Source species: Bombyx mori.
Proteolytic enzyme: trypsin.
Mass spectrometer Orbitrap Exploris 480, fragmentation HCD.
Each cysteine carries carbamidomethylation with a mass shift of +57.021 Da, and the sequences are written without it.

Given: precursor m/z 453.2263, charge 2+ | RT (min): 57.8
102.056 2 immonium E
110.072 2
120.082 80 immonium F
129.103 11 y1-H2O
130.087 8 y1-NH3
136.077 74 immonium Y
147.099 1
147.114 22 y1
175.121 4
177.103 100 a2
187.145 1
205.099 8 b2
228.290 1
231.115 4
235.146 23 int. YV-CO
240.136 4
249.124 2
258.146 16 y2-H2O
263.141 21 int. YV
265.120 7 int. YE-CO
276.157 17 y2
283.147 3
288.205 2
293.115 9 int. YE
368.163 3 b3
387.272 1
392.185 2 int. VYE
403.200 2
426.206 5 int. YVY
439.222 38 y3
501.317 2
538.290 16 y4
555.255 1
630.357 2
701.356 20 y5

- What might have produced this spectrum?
  GFYVYEK (confidence 0.99)

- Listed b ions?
  b2 and b3.